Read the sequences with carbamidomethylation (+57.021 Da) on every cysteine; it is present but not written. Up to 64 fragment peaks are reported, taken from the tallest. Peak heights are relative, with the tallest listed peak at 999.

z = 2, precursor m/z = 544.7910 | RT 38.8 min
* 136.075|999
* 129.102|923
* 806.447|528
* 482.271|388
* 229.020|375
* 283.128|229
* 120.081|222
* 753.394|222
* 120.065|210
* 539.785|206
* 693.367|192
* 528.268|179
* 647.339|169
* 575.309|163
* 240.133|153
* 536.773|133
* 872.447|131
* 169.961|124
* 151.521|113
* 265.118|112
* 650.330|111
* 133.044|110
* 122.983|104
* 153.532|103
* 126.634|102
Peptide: KNQAPPGLYT (confidence 90%)
Bond coverage: 4 of 9; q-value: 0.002; From protein: Argininosuccinate synthase (ASS1, P00966); Location: 199-208; Protein's organism: Homo sapiens; Precursor neutral mass: 1087.567 Da
Peaks accounted for: 136.075 imm(Y), 806.447 b8, 283.128 y2, 120.065 y1, 693.367 b7, 647.339 y6, 265.118 y2-H2O

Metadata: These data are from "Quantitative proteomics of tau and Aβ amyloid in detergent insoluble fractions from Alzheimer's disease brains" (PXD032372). Origin (species): Homo sapiens. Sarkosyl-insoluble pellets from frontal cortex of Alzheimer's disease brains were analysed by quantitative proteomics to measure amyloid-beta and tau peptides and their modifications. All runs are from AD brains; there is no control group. 1% sarkosyl extraction of frontal cortex, 100,000g pellet, trypsin or Lys-N digestion, stable isotope labelled standards, label-free LC-MS/MS on Orbitrap. Proteolysis was carried out with Lys-N. Peptides were fragmented with HCD and the spectra were recorded on Orbitrap Eclipse.